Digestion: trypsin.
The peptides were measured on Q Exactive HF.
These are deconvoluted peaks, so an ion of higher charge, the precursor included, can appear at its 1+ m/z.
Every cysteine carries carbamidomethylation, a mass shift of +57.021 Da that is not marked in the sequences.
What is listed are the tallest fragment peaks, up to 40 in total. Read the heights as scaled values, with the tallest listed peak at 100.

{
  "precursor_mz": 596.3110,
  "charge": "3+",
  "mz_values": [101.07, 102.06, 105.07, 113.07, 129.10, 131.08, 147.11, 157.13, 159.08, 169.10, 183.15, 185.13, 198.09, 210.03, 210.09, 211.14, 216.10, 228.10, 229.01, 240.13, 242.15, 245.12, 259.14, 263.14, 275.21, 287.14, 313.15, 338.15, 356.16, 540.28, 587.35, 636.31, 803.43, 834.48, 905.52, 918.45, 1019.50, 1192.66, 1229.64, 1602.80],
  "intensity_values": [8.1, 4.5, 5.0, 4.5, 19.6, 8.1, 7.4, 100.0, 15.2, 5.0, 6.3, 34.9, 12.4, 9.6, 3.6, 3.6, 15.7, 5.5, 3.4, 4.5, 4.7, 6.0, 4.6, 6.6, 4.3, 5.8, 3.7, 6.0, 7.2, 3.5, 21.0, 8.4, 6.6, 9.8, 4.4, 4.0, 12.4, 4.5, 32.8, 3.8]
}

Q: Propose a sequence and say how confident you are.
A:
  ALGTSQPLTDSEPSQKK (99%)

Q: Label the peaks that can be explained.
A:
| m/z | ion |
|---|---|
| 147.11 | y1 |
| 275.21 | y2 |
| 587.35 | y5 |
| 803.43 | y7 |
| 918.45 | y8 |
| 1019.50 | y9 |
| 1229.64 | y11 |
| 1602.80 | y15 |
| 185.13 | b2 |
| 242.15 | b3 |
| 129.10 | y1-H2O |
| 540.28 | b6-H2O |
| 157.13 | a2 |
| 131.08 | GT-CO internal |
| 159.08 | GT internal |
| 183.15 | PL-CO internal |
| 198.09 | SQ-H2O internal |
| 211.14 | PL internal |
| 216.10 | SQ internal |
| 313.15 | SQP internal |
| 101.07 | Imm-Q |
| 102.06 | Imm-E |